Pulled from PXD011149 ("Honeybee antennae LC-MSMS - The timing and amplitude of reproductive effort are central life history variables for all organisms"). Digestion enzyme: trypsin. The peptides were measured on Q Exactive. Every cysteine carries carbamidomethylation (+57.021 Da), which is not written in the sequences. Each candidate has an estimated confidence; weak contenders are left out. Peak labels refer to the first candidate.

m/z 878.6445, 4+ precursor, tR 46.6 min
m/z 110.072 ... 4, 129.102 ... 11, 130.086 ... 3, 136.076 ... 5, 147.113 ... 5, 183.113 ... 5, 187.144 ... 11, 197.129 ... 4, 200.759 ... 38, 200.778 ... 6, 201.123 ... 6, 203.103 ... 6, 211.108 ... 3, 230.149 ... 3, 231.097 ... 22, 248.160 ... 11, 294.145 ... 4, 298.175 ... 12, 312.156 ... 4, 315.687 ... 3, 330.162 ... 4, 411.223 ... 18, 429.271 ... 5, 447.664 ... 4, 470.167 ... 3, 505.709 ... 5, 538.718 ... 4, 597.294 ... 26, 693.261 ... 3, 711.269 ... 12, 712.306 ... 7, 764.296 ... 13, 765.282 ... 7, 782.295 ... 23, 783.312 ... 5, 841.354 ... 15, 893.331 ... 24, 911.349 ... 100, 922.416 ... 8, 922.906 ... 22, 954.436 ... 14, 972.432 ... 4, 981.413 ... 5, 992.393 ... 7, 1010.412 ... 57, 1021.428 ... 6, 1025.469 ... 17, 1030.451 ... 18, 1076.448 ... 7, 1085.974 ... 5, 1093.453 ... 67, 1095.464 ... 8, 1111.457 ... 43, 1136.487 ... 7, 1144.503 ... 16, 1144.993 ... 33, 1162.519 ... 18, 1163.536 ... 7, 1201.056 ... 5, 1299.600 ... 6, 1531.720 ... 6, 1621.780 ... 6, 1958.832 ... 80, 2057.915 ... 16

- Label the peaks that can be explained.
  - y1, 147.113
- y2, 248.160
- y3, 411.223
- y5, 597.294
- y6, 712.306
- y7, 841.354
- y8, 954.436
- y9, 1025.469
- y10, 1162.519
- y11, 1299.600
- y16 2+, 922.416
- y17, 1958.832
- y18, 2057.915
- y20 2+, 1144.503
- y21 2+, 1201.056
- b6, 711.269
- b7, 782.295
- b8, 911.349
- b9, 1010.412
- b9 2+, 505.709
- b10, 1111.457
- b26 3+, 972.432
- y1-H2O, 129.102
- y1-NH3, 130.086
- y2-H2O, 230.149
- b6-H2O, 693.261
- b7-H2O, 764.296
- b7-NH3, 765.282
- b8-H2O, 893.331
- b8-NH3 2+, 447.664
- b9-H2O, 992.393
- b10-H2O, 1093.453
- int(VT-H2O), 183.113
- int(VT), 201.123
- int(TE-CO), 203.103
- int(TE), 231.097
- int(EVT-H2O), 312.156
- int(EVT), 330.162
- imm H, 110.072
- imm Y, 136.076

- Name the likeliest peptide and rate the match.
  ESHDQNAEVTITEVDSTQNNHHAIEDGEYTK - 0.99

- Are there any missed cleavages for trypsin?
  No missed cleavages.

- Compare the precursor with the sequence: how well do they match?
  Calculated m/z: 878.6425; error: +2.3 ppm.